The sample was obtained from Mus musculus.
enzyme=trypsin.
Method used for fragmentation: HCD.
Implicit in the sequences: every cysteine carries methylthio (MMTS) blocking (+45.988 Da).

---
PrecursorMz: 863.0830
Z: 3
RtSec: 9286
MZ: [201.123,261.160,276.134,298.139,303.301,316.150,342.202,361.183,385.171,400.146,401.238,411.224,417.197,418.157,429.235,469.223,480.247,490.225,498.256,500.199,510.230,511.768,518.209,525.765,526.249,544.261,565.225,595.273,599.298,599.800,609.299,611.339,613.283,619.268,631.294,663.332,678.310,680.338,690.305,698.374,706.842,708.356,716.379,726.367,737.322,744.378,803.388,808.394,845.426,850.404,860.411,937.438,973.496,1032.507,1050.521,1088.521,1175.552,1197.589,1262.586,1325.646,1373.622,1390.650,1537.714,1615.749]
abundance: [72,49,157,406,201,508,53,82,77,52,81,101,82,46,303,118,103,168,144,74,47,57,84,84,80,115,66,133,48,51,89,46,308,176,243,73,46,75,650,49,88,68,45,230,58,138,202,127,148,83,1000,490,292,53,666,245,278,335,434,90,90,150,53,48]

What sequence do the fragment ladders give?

Charge 3+ and m/z 863.0830 put the neutral mass of the precursor at 2586.227 Da.

Here is the y series, read from the C-terminus and starting from water plus a proton (19.018):
y 361.183: +342.165 = a gap that may be R + W (this step gives no order)
y 490.225: +129.042 = E
y 619.268: +129.043 = E
y 690.305: +71.037 = A
y 803.388: +113.083 = L/I
y 860.411: +57.023 = G
y 973.496: +113.085 = L/I
y 1088.521: +115.025 = D
y 1175.552: +87.031 = S
y 1262.586: +87.034 = S
y 1390.650: +128.064 = Q
y 1537.714: +147.064 = F
The last y ion falls 1049.52 short of MH+, which corresponds to unidentified residues

The b-ion series, read from the N-terminus, with a start of 1.007 (one proton):
b2 201.123: +200.116 = a gap that may be L/I + S, or T + V (this step gives no order)
b 510.230: +309.107 = unidentified residues
b 609.299: +99.069 = V
b 680.338: +71.039 = A
b 808.394: +128.056 = Q
b 937.438: +129.044 = E
b 1050.521: +113.083 = L/I
b 1197.589: +147.068 = F
b 1325.646: +128.057 = Q

Sequence with mass gaps: [200.116][309.107]VAQELFQSSDLGLAEE[342.165]. Leu and Ile weigh the same, so both are written L.

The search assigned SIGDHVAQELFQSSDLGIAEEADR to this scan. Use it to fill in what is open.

The gap of 200.116 is SI, calculated 200.116.
The gap of 309.107 is GDH, calculated 309.107.
The gap of 342.165 is ADR, calculated 342.165.
Total: 2586.220 Da calculated, 2586.227 Da from the precursor.

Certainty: firm
Peak identities: 361.183 -> y3, 490.225 -> y4, 619.268 -> y5, 690.305 -> y6, 803.388 -> y7, 860.411 -> y8, 973.496 -> y9, 1088.521 -> y10, 1175.552 -> y11, 1262.586 -> y12, 1390.650 -> y13, 1537.714 -> y14, 201.123 -> b2, 510.230 -> b5, 609.299 -> b6, 680.338 -> b7, 808.394 -> b8, 937.438 -> b9, 469.223 -> b9++, 1050.521 -> b10, 525.765 -> b10++, 1197.589 -> b11, 599.298 -> b11++, 1325.646 -> b12, 663.332 -> b12++, 706.842 -> b13++, 1373.622 -> y13-NH3, 1032.507 -> b10-H2O, 261.160 -> internal-LF, 276.134 -> internal-FQ, 298.139 -> internal-SDL-H2O, 316.150 -> internal-SDL, 418.157 -> internal-QSSD, 599.800 -> b11++ isotope